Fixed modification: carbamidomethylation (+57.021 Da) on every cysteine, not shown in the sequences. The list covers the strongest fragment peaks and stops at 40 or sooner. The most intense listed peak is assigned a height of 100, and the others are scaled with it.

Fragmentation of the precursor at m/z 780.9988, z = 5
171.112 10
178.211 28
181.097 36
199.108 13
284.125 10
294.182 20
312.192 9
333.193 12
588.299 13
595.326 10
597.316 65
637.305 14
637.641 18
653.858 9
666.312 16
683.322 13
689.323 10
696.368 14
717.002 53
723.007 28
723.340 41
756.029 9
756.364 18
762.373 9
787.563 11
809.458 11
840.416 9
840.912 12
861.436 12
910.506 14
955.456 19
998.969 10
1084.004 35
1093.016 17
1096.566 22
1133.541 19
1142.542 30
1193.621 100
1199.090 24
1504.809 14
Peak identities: y10 (1193.621); y10++ (597.316); internal PT-H2O (181.097); b20-H2O++ (1084.004); b21++ (1142.542); b22++ (1199.090); y9 (1096.566); internal IPT-H2O (294.182); b17++ (955.456); b21-H2O++ (1133.541); b17+++ isotope (637.641); b20++ (1093.016); b18+++ (666.312); y5 (696.368); y13 (1504.809); y7 (910.506); b17+++ (637.305); internal PT (199.108); b15++ isotope (840.912); y2 (333.193); y6 (809.458); internal PT-CO (171.112); b18++ (998.969); y4 (595.326); internal PGE (284.125); y11++ (653.858); internal IPT (312.192); b15++ (840.416)
Top hit: NM[Oxidation]ATRPYSIHAHGVQTESSTVIPTLPGETLTYVWK
Probability correct: 0.90
Modified residues: oxidation on M2
Calculated mass: 3899.9516 Da
Bonds covered: 14 of 34
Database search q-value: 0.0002
Stretches of unproven order: N1-Q15, T16-E17, S19-T20, P23-T24, G27-E28, Y32-V33, W34-K35

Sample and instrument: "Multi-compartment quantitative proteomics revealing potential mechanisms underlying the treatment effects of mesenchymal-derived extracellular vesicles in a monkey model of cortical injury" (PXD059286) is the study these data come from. The sample analysed here came from Macaca mulatta. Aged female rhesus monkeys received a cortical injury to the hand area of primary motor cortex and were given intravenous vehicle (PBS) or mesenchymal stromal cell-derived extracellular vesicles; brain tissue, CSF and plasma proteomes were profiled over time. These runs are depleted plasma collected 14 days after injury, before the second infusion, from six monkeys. Protein digestion was performed with trypsin. Spectra were recorded on Orbitrap Fusion Lumos using HCD fragmentation.